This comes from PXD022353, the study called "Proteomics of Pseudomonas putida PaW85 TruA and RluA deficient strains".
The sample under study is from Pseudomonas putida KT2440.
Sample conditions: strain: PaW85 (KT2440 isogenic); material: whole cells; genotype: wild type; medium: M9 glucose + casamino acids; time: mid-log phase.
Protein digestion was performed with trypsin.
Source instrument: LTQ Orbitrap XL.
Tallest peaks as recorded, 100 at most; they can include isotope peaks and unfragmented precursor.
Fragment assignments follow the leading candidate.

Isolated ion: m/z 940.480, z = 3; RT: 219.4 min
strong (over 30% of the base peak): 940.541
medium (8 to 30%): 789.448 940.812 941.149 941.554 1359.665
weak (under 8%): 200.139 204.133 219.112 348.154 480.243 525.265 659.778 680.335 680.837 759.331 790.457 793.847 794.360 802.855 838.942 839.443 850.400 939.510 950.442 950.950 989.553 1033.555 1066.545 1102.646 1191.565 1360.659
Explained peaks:
204.13 y2 +GK
480.24 y4 +FE
789.45 y7 +PIV
989.55 y9 +SI
1102.65 y10 +L
1066.55 y20^2
525.27 b5
659.78 b12^2
759.33 b14^2 +AQ
802.86 b15^2 +S
793.85 b15-H2O^2
950.44 b18-H2O^2
790.46 y7 M+1
950.95 b18-H2O^2 M+1
Ranked matches:
- [Gln->pyro-Glu]-QGIKDYYGSADHAQSILSIPIVFEGK (prob. 90%)
PTMs: cyclisation to pyroglutamate on the N-terminus
Calculated mass: 2818.4178 Da
Intensity explained: 18%
Source protein: Uncharacterized protein (PP_3705, Q88GL6)
Position in protein: 319-344
Neutral mass: 2818.418 Da